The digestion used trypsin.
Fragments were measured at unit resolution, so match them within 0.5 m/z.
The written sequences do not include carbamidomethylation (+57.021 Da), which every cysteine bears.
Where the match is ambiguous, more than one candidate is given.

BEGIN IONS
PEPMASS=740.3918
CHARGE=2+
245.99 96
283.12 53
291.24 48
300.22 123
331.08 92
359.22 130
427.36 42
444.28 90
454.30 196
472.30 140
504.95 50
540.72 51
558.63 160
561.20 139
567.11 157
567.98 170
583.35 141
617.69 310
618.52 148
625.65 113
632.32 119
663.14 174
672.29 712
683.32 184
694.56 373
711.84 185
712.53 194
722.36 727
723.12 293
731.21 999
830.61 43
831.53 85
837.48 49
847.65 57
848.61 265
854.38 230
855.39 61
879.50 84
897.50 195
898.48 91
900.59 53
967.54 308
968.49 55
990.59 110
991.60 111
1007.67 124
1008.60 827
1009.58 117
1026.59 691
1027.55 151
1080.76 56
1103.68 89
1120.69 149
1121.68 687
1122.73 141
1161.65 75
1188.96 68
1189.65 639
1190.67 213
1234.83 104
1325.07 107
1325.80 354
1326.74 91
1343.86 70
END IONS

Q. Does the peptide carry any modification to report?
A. Yes, a heavy SILAC label on K7, a heavy SILAC label on K11 and a heavy SILAC label on K12.

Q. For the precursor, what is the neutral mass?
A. Take the m/z, subtract 1.00728, multiply what remains by 2, and you get 1478.769 Da.

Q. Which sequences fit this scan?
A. GGMILCK(+8.01)EEYK(+8.01)K(+8.01)
Estimated confidence: 99%

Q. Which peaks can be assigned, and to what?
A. 291.24 -> y2, 359.22 -> b4, 444.28 -> a5, 454.30 -> b5-H2O or y3, 472.30 -> b5, 583.35 -> y4, 632.32 -> b6, 712.53 -> y5, 731.21 -> precursor-H2O++, 830.61 -> y6-H2O, 831.53 -> y6-NH3, 848.61 -> y6, 879.50 -> b8-H2O, 897.50 -> b8, 898.48 -> b8 13C, 990.59 -> y7-H2O, 991.60 -> y7-NH3, 1008.60 -> y7, 1026.59 -> b9, 1027.55 -> b9 13C, 1103.68 -> y8-H2O, 1121.68 -> y8, 1122.73 -> y8 13C, 1161.65 -> a10, 1189.65 -> b10, 1190.67 -> b10 13C, 1234.83 -> y9, 1325.80 -> b11, 1326.74 -> b11 13C

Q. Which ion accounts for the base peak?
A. Identity of m/z 731.21: precursor-H2O++ - the whole peptide after loss of water.